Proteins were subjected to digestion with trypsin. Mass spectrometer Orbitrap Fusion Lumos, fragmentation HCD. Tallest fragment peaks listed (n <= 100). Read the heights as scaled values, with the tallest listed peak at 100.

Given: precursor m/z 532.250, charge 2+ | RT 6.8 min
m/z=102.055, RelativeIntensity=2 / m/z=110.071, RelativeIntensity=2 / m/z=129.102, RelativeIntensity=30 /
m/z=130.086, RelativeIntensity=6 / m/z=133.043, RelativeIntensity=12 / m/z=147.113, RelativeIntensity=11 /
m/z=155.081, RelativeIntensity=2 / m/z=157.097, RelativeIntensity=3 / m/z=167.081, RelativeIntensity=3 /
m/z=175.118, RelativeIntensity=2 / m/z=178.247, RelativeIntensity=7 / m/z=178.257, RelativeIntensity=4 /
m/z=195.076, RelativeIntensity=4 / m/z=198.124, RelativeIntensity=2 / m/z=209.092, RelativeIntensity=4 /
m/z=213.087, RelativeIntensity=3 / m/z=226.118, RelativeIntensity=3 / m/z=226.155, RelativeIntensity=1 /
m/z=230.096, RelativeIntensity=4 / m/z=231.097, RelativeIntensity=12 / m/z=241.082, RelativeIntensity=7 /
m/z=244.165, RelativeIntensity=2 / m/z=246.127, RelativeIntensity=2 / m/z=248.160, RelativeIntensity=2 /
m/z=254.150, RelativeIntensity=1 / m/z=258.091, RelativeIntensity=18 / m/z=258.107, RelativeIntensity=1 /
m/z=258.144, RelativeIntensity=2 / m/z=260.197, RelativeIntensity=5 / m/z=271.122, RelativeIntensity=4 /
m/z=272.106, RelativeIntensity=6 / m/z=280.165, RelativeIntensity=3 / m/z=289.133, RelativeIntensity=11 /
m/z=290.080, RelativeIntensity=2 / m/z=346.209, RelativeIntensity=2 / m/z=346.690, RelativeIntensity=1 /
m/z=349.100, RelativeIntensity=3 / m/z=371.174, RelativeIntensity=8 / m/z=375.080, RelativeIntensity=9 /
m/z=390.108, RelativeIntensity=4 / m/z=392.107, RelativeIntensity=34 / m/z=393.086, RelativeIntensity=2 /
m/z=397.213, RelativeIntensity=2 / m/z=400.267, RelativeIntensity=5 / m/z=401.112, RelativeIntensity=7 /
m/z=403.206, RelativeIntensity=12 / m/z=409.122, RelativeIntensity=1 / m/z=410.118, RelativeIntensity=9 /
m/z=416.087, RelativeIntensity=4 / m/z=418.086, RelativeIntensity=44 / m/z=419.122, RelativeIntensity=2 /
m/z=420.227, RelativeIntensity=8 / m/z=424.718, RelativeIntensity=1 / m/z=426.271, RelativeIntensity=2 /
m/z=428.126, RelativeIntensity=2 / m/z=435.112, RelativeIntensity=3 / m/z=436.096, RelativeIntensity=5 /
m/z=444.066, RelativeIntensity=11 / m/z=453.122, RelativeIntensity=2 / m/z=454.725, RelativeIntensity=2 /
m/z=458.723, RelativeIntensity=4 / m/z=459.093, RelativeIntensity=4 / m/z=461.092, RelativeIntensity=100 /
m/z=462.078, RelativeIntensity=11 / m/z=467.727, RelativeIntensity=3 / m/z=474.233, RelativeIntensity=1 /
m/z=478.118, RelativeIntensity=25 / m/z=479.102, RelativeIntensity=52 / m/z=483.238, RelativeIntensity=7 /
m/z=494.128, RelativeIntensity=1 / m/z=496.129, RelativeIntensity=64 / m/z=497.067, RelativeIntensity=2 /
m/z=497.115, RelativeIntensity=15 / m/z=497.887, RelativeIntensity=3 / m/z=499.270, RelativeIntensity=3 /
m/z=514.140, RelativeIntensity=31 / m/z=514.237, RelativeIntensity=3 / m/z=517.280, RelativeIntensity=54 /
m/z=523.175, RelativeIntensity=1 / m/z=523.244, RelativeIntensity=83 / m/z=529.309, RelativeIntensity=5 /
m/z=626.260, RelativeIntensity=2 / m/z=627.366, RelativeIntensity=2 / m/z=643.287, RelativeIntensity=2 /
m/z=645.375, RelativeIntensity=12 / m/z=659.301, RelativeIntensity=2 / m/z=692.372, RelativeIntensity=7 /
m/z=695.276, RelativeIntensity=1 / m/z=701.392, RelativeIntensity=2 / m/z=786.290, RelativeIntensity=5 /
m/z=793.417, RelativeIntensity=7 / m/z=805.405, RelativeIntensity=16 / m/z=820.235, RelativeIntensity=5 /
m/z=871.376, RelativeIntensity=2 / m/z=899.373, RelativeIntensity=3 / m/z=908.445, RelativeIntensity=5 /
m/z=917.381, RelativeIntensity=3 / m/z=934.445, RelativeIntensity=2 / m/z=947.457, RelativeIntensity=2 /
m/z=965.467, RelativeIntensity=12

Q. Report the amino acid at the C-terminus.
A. Residue: lysine (K).

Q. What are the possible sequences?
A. {"EEC[+57.0215]KPC[+57.0215]LK": "confident"}

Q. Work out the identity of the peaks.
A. 147.113 -> y1+, 260.197 -> y2+, 420.227 -> y3+, 517.280 -> y4+, 645.375 -> y5+, 805.405 -> y6+, 403.206 -> y6++, 934.445 -> y7+, 467.727 -> y7++, 419.122 -> b3+, 917.381 -> b7+, 129.102 -> y1-H2O+, 130.086 -> y1-NH3+, 499.270 -> y4-H2O+, 458.723 -> y7-H2O++, 241.082 -> b2-H2O+, 401.112 -> b3-H2O+, 626.260 -> b5-H2O+, 786.290 -> b6-H2O+, 899.373 -> b7-H2O+, 102.055 -> a1+, 231.097 -> a2+, 523.244 -> parent-H2O++, 371.174 -> internal PC[+57.0215]L, 133.043 -> Imm-C(cam)

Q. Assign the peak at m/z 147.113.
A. Ion y1+ is the peak at m/z 147.113: the last residue (K), charge 1+.